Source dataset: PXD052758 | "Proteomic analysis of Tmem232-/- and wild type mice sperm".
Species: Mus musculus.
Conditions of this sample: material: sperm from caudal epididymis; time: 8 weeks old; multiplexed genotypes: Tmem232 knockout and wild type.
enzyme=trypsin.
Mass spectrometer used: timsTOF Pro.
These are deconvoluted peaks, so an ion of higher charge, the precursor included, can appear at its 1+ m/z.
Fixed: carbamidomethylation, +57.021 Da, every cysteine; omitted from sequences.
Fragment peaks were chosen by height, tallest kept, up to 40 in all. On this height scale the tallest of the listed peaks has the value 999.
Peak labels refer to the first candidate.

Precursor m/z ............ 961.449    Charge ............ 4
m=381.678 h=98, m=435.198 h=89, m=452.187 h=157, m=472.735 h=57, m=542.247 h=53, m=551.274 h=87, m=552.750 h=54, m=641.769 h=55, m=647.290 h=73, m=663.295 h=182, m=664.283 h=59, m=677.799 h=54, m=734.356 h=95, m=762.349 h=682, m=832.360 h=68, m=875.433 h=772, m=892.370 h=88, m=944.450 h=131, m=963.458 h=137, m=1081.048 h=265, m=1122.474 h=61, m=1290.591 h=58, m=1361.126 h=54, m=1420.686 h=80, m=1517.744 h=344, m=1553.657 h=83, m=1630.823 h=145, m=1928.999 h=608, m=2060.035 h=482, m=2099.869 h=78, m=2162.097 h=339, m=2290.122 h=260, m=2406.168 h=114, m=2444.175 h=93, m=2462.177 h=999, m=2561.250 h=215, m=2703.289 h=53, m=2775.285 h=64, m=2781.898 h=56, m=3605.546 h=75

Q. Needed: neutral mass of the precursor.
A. 3841.767 Da, i.e. (m/z − 1.00728) × 4.

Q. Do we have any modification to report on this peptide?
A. The answer is no.

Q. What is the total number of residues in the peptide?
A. Number of residues: 33.

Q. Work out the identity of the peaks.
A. 381.678 = b7^2+ | 435.198 = y3 | 452.187 = b4 | 472.735 = b9-H2O^2+ | 552.750 = b10-H2O^2+ | 641.769 = b11^2+ | 734.356 = a7 | 762.349 = b7 | 875.433 = b8 | 892.370 = b16^2+ | 944.450 = b9-H2O | 1081.048 = y18^2+ | 1361.126 = y23^2+ | 1420.686 = y11 | 1517.744 = y12 | 1553.657 = b14 | 1630.823 = y13 | 1928.999 = y16 | 2060.035 = y17 | 2099.869 = b19 | 2290.122 = y19 | 2444.175 = y21-H2O | 2462.177 = y21 | 2561.250 = y22 | 2703.289 = y23-H2O

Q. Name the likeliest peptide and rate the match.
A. AHENPNVISCCVGDETMGQLLPHLHEQLEVCQK
P(correct): 0.98

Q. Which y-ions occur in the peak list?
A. y3, y11, y12, y13, y16, y17, y18, y19, y21, y22 and y23.